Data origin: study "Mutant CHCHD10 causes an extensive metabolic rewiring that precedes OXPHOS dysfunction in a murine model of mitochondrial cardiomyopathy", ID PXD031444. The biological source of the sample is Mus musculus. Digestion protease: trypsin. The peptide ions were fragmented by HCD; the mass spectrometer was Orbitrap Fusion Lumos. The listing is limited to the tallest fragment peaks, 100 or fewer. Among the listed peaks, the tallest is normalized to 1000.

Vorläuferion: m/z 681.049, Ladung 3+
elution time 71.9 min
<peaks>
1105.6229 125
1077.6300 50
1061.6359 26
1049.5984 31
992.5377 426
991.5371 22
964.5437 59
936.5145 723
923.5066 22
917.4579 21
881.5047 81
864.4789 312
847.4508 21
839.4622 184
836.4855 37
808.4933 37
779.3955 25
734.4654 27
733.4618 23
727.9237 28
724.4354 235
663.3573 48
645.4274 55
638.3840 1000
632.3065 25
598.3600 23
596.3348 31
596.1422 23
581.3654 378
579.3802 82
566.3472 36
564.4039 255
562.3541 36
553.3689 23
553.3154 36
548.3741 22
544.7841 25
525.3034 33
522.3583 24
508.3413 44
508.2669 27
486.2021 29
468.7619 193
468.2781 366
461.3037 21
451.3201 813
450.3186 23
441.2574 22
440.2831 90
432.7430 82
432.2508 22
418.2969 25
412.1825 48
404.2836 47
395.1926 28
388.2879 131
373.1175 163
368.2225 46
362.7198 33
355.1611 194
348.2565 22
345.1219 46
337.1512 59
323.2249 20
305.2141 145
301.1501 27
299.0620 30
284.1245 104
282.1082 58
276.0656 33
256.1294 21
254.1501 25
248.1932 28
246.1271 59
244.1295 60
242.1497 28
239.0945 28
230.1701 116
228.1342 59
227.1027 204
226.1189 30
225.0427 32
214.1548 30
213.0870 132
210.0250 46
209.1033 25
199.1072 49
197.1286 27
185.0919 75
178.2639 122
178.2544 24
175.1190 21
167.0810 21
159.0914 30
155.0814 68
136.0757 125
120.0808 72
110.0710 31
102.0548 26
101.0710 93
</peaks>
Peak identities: y1 = 451.3201; y2 = 564.4039; y3 = 724.4354; y3^2 = 362.7198; y4 = 839.4622; y5 = 936.5145; y5^2 = 468.7619; y6 = 1049.5984; y6^2 = 525.3034; b1 = 468.2781; b2 = 581.3654; b3 = 638.3840; b5 = 864.4789; b6 = 992.5377; b7 = 1105.6229; a1 = 440.2831; a2 = 553.3689; a5 = 836.4855; a6 = 964.5437; a7 = 1077.6300; internal GP = 155.0814; internal PD-CO = 185.0919; internal PE-CO = 199.1072; internal PD = 213.0870; internal QL-CO = 214.1548; internal PE = 227.1027; internal QL = 242.1497; internal DC(cam) = 276.0656; internal GPE = 284.1245; internal PEQ-H2O = 337.1512; internal PEQ = 355.1611; internal PDC(cam) = 373.1175; internal GPEQ = 412.1825; internal LPDC(cam) = 486.2021; Q immonium = 101.0710; E immonium = 102.0548; Y immonium = 136.0757; cleaved tag = 305.2141
Sequence: (tmtpro)-YLGPEQLPDC(cam)LK(tmtpro)
Chance of being right: 99%
Could also be: -
Matched intensity: 74%
Bonds covered: 10 of 11
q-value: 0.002
Source protein: Malate dehydrogenase, mitochondrial (Mdh2, P08249)
Taxon: Mus musculus
Observed mass: 2040.125 Da